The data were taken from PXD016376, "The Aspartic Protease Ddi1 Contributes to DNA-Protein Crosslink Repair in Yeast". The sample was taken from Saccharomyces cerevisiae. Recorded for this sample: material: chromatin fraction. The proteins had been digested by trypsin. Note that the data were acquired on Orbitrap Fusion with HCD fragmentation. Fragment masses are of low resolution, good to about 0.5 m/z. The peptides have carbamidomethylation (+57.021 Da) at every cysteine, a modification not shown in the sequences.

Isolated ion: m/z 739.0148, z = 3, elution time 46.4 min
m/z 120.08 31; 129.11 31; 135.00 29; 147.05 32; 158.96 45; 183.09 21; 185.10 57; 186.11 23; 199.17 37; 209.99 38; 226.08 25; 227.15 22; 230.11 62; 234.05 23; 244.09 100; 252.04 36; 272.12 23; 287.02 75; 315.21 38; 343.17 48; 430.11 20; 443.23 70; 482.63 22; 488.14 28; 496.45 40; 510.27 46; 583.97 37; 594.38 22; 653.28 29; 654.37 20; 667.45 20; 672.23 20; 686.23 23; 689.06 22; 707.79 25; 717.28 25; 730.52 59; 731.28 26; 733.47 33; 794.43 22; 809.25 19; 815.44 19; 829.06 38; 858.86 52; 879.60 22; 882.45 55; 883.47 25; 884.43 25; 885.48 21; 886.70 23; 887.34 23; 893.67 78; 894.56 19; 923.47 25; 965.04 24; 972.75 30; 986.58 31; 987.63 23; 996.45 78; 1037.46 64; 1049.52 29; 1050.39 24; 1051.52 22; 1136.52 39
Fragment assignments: 147.05 [y1], 244.09 [y2], 430.11 [y3], 1049.52 [y9], 667.45 [y11++], 488.14 [y12+++], 887.34 [y15++], 972.75 [y17++], 443.23 [b4], 653.28 [b6], 882.45 [b8], 510.27 [b9++], 583.97 [b10++], 686.23 [b12++], 829.06 [b15++], 893.67 [b16++], 986.58 [b17++], 129.11 [y1-H2O], 226.08 [y2-H2O], 120.08 [Imm-F], 158.96 [Imm-W], 883.47 [b8 isotope], 1050.39 [y9 isotope]
Best match: NRGDPITQHFGFGNDEWPK - 99%
PTMs: none | Calculated mass: 2214.0243 Da | Mass error: -0.8 ppm | Explained intensity: 39% | Cleavages seen: 12 of 18 | Source protein: DNA-directed RNA polymerase I subunit RPA135 (RPA135, P22138) | Protein's organism: Saccharomyces cerevisiae